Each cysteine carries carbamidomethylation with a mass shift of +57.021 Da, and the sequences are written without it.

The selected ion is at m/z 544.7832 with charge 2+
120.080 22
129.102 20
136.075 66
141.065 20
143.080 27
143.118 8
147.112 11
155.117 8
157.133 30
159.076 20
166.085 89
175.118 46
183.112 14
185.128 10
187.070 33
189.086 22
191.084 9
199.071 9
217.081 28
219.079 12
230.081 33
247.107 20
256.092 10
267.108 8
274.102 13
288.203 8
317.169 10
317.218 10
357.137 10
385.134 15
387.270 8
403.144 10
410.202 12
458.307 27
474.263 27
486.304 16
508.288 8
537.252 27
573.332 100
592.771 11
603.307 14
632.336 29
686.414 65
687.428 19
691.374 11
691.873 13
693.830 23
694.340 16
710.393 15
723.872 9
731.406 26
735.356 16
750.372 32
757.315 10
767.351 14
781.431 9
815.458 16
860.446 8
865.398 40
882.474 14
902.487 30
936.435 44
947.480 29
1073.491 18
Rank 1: ADSEIDAVIR
Posterior probability: 99%
Chemical formula: C45H77N13O18
Calculated monoisotopic mass: 1087.5510 Da
Precursor error: +0.8 ppm
Intensity explained: 28%
Bonds covered: 8 of 9
Source protein: BED-type domain-containing protein (bed-1, Q56VX2)
Residues: 172-181
Species: Caenorhabditis elegans
Precursor neutral mass: 1087.552 Da
Order not shown by the fragments: A1-D2
Fragment ions: 175.118 is y1 +R; 288.203 is y2 +I; 387.270 is y3 +V; 458.307 is y4 +A; 573.332 is y5 +D; 686.414 is y6 +I; 815.458 is y7 +E; 902.487 is y8 +S; 187.070 is b2 +AD; 274.102 is b3 +S; 403.144 is b4 +E; 256.092 is b3-H2O; 385.134 is b4-H2O; 159.076 is a2

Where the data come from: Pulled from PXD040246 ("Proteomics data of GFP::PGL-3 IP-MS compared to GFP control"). Taxonomy: Caenorhabditis elegans. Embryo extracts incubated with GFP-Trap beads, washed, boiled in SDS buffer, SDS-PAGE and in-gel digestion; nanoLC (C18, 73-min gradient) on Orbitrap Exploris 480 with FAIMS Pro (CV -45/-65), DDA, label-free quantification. The protease used was trypsin. Instrument: Orbitrap Exploris 480; fragmentation: HCD.